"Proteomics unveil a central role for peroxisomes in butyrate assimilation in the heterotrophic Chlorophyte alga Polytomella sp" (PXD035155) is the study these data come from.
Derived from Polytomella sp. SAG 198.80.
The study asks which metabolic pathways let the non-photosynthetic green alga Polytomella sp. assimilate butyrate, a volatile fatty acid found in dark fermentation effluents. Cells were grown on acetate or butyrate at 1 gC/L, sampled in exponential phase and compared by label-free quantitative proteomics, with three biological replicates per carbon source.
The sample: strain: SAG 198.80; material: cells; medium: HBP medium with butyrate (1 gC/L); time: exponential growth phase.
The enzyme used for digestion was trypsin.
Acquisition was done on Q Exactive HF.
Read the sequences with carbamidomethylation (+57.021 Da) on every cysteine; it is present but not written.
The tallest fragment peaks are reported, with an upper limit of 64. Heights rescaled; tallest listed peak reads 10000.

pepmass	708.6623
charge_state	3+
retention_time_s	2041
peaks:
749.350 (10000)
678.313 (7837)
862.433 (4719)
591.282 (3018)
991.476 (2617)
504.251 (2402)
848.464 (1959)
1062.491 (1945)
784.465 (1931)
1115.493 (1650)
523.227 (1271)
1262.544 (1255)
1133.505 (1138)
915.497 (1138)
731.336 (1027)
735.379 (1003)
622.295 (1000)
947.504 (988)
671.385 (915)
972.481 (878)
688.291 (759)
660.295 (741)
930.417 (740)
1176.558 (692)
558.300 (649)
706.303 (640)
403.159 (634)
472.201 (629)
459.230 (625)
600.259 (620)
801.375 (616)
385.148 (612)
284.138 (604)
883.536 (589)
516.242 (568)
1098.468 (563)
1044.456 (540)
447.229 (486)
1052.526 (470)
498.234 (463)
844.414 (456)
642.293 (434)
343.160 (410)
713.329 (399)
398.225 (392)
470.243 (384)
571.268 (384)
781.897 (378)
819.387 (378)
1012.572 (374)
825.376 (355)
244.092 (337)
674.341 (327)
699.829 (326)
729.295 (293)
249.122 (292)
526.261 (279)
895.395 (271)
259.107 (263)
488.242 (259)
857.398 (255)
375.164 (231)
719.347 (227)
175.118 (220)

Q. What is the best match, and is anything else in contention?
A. {"EFGSIGDIENAEIASSGGQSR": "firm, 99%"}

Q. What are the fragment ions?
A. 175.118 is y(1), 244.092 is internal EN, 249.122 is a(2), 259.107 is b(2)-H2O, 403.159 is b(4)-H2O, 447.229 is y(4), 472.201 is internal DIEN, 504.251 is y(5), 516.242 is b(5)-H2O, 591.282 is b(6), 678.313 is y(7), 688.291 is b(7)-H2O, 706.303 is b(7), 731.336 is y(8)-H2O, 749.350 is y(8), 801.375 is b(8)-H2O, 819.387 is b(8), 862.433 is y(9), 930.417 is b(9)-H2O, 991.476 is y(10), 1044.456 is b(10)-H2O, 1062.491 is p^2+, 1115.493 is b(11)-H2O, 1133.505 is b(11), 1176.558 is y(12), 1262.544 is b(12)

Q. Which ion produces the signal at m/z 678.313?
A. At m/z 678.313 the ion is y(7), which denotes the last 7 residues (SSGGQSR), charge 1+.